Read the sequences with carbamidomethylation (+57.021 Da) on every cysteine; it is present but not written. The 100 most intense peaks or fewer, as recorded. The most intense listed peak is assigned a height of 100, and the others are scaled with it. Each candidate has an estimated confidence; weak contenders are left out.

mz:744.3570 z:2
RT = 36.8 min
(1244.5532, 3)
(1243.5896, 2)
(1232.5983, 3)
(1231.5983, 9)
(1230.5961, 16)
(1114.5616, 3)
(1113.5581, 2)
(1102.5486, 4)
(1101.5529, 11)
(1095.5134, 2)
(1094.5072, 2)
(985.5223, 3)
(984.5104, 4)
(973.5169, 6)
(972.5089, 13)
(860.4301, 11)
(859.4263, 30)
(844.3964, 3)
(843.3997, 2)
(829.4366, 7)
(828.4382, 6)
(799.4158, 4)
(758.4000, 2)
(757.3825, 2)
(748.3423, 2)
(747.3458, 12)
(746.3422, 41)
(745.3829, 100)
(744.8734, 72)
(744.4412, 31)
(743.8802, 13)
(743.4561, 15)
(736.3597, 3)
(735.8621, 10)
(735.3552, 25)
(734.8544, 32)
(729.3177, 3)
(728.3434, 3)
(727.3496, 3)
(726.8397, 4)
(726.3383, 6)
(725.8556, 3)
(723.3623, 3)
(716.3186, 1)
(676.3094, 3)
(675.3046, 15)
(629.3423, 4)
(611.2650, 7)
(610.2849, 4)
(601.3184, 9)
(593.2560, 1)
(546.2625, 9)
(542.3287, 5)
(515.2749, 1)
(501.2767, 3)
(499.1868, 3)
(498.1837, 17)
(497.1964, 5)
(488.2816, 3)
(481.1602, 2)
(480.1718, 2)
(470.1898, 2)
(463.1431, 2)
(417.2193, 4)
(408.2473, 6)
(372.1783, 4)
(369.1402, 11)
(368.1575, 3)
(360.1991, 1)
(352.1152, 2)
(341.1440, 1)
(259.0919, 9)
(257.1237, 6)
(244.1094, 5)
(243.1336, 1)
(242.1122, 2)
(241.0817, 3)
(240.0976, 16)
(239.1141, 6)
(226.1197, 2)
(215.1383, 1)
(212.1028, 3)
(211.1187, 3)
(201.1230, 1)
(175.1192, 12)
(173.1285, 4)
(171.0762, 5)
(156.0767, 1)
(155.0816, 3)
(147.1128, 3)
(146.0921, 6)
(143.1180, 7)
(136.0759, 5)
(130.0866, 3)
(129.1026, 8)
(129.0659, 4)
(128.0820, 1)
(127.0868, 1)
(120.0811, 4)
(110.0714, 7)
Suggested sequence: QQEELLAEENQR with an M+1 precursor (strong)
Molecular formula: C60H99N19O25; Calculated monoisotopic mass: 1485.7059 Da; Intensity explained: 47%; Bonds covered: 9 of 11; Measured neutral mass: 1486.699 Da (M+1 peak); Residues whose order the peaks leave open: N10-Q11
Ion assignments:
175.1192  y1 +R
417.2193  y3 +NQ
546.2625  y4 +E
675.3046  y5 +E
746.3422  y6 +A
859.4263  y7 +L
972.5089  y8 +L
1101.5529  y9 +E
1230.5961  y10 +E
257.1237  b2 +QQ
729.3177  y6-NH3
239.1141  b2-H2O
240.0976  b2-NH3
368.1575  b3-H2O
369.1402  b3-NH3
497.1964  b4-H2O
498.1837  b4-NH3
610.2849  b5-H2O
611.2650  b5-NH3
723.3623  b6-H2O
734.8544  precursor-H2O(2+)
215.1383  internal EL-CO
241.0817  internal EE-H2O
243.1336  internal EL
259.0919  internal EE
372.1783  internal EEL
499.1868  b4-NH3 13C
676.3094  y5 13C
735.3552  precursor-H2O(2+) 13C
735.8621  precursor-H2O(2+) 13C2
736.3597  precursor-H2O(2+) 13C3
747.3458  y6 13C
748.3423  y6 13C2
860.4301  y7 13C
973.5169  y8 13C
1102.5486  y9 13C
1231.5983  y10 13C
1232.5983  y10 13C2

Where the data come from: Organism(s): Homo sapiens. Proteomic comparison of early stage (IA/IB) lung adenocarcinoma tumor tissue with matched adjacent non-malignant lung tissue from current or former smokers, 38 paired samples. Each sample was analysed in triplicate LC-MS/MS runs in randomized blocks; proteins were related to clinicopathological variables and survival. Sample details: material: lung tissue; clinical group: lung adenocarcinoma tumor; method: nanoLC-MS/MS, Q Exactive Plus, data-dependent, label-free. The protease used was trypsin. Ions fragmented via HCD.